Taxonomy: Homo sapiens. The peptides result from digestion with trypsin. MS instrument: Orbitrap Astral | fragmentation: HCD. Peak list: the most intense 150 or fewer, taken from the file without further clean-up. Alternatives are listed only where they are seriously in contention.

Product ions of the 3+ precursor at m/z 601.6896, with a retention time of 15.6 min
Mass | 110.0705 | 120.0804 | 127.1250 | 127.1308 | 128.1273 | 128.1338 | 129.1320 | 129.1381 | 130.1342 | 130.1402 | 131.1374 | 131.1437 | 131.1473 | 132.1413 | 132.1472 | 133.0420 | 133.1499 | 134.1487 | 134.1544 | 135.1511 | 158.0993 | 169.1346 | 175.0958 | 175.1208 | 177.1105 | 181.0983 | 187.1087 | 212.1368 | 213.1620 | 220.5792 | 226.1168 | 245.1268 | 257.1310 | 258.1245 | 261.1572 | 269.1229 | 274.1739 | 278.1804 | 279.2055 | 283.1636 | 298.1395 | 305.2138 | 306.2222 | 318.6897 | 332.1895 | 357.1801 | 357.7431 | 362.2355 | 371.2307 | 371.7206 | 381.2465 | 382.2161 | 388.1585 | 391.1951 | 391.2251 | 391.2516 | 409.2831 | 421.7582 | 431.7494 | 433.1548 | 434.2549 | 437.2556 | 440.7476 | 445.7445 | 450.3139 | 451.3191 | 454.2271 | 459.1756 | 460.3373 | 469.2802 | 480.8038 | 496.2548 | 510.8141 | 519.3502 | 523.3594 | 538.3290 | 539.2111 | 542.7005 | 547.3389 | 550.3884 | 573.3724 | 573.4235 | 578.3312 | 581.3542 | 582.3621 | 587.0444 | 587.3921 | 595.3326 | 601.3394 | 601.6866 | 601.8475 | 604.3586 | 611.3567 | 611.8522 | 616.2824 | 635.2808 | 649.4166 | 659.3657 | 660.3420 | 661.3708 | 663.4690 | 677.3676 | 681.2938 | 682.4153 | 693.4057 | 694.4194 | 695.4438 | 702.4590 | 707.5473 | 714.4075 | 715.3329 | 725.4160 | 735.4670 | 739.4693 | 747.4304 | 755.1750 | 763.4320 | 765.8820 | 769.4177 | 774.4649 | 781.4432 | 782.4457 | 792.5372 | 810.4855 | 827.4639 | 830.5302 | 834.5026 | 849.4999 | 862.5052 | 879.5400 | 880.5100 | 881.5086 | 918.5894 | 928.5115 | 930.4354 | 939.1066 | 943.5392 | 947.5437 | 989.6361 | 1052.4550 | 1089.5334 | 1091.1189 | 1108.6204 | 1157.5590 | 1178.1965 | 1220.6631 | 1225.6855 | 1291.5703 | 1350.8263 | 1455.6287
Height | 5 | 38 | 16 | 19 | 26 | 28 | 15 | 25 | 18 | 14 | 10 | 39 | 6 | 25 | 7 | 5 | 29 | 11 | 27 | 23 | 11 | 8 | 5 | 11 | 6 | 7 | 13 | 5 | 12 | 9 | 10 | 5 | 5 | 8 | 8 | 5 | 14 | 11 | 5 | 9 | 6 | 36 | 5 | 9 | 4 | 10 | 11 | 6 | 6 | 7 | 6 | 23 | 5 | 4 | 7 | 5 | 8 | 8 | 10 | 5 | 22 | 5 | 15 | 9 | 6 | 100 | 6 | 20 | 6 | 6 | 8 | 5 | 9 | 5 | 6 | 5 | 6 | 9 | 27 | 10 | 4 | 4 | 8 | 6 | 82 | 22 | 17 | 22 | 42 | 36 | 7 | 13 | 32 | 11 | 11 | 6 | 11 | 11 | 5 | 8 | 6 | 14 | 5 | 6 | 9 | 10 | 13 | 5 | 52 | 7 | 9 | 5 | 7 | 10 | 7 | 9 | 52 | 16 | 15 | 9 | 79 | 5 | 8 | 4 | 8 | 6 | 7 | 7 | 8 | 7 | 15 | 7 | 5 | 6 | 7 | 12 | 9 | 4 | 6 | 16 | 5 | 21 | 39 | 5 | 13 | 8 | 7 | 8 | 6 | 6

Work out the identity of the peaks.
- y1, 451.3191
- y2, 582.3621
- y3, 695.4438
- b1, 434.2549
- b2, 547.3389
- b3, 694.4194
- b4, 781.4432
- b5, 880.5100
- b7, 1108.6204
- b4-18, 763.4320
- b5-18, 862.5052
- a2, 519.3502
- parent^3+, 601.6866
- imm F, 120.0804
- whole tag, 305.2138
- reporter ion, 127.1250
- reporter ion, 127.1308
- reporter ion, 128.1273
- reporter ion, 128.1338
- reporter ion, 129.1320
- reporter ion, 129.1381
- reporter ion, 130.1342
- reporter ion, 130.1402
- reporter ion, 131.1374
- reporter ion, 131.1437
- reporter ion, 131.1473
- reporter ion, 132.1413
- reporter ion, 132.1472
- reporter ion, 133.1499
- reporter ion, 134.1487
- reporter ion, 134.1544
- reporter ion, 135.1511
- b4 iso1, 782.4457
- b5 iso1, 881.5086

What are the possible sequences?
(tmtpro)-EIFSVLDLMK(tmtpro)
Confidence: high

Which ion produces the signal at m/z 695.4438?
m/z 695.4438 corresponds to y3, i.e. the last 3 residues (LMK), charge 1+.